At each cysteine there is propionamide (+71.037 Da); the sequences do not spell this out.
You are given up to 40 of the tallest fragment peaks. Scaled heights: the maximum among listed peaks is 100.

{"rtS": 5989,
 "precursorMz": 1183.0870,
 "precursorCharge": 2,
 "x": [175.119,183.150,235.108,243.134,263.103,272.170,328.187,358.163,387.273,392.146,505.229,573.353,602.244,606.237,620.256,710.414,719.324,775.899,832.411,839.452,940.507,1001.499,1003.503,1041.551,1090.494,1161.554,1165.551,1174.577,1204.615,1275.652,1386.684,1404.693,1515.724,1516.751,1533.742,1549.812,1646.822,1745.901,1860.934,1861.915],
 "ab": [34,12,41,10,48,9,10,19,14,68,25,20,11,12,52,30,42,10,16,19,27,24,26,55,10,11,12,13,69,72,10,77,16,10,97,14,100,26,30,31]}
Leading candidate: DFELDVLEEAYTTEHWLVR
Estimated probability: 90%
PTMs: none
Molecular formula: C108H157N25O35
Calculated monoisotopic mass: 2364.1274 Da
Mass error: +13.5 ppm
Intensity explained: 86%
Protein: Dolichyl-diphosphooligosaccharide--protein glycosyltransferase subunit STT3A (STT3A, P46977)
Protein positions: 672-690
Organism: Homo sapiens
Order taken from the database: D1-F2, L17-V18
Annotation: y1 = 175.119, a2 = 235.108, internal EL = 243.134, b2 = 263.103, internal LDV = 328.187, internal ELD = 358.163, y3 = 387.273, b3 = 392.146, b4 = 505.229, y4 = 573.353, b5-H2O = 602.244, b5 = 620.256, y5 = 710.414, b6 = 719.324, b7 = 832.411, y6 = 839.452, y7 = 940.507, y8 = 1041.551, b9 = 1090.494, parent-NH3^2 = 1174.577, y9 = 1204.615, y10 = 1275.652, y11-H2O = 1386.684, y11 = 1404.693, y12-H2O = 1515.724, y12 = 1533.742, y13 = 1646.822, y14 = 1745.901, y15 = 1860.934

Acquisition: Biological source: Homo sapiens. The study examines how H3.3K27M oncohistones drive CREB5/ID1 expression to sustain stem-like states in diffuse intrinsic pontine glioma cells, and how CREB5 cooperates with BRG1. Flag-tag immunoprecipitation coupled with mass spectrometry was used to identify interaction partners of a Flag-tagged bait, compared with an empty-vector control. Sample details: material: anti-Flag immunoprecipitate from whole-cell lysate; extract: Flag affinity pull-down, SDS-PAGE gel bands. The protease used was trypsin. Spectra from Q Exactive HF, fragmentation method HCD.